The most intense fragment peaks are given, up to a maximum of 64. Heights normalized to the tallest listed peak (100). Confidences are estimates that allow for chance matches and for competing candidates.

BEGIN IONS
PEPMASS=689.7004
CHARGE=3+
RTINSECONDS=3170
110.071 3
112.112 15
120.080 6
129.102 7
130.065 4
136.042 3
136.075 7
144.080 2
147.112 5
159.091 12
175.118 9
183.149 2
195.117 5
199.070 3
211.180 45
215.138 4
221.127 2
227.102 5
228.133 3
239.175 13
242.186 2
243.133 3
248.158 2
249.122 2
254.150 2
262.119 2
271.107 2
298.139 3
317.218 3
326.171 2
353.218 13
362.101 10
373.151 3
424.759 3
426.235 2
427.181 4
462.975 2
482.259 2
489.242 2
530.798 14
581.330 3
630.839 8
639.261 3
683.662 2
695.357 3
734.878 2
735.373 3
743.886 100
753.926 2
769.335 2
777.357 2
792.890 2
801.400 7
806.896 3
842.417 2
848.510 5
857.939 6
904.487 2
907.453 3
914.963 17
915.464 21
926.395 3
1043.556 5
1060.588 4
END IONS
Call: [Delta:H(2)C(2)]-VINLDPEAEPDIYGAIRR
Estimated probability: 85%
Close rivals: -
PTMs: an acetaldehyde adduct on the N-terminus; Calculated monoisotopic mass: 2066.0797 Da; Protein match: Phosphoenolpyruvate carboxykinase (ATP) (pckA, A0A2D3L7E1); Protein positions: 286-303; Residues the ladder does not order: V1-I2, A8-E9, P10-D11, I12-R17
Fragment matches: 136.075 -> imm Y; 175.118 -> y1; 211.180 -> a2; 227.102 -> internal PE; 228.133 -> internal IN; 239.175 -> b2; 298.139 -> internal PEA; 326.171 -> internal LDP; 353.218 -> b3; 424.759 -> y7++; 427.181 -> internal PEAE; 530.798 -> y9++; 581.330 -> b5; 630.839 -> y11++; 639.261 -> internal PEAEPD; 695.357 -> y12++; 734.878 -> y13-H2O++; 735.373 -> y13-NH3++; 743.886 -> y13++; 792.890 -> y14-NH3++; 801.400 -> y14++; 848.510 -> y7; 857.939 -> y15++; 914.963 -> y16++; 915.464 -> y16++ isotope; 1043.556 -> y9-NH3; 1060.588 -> y9

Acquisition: The specimen is from Prevotella intermedia ATCC 25611 = DSM 20706. Sample details: strain: ATCC 25611; medium: brain-heart infusion and tryptic soy broth with hemin, vitamin K and cysteine; time: 24 h growth. The peptides result from digestion with trypsin. For these measurements the instrument was Orbitrap Fusion Lumos.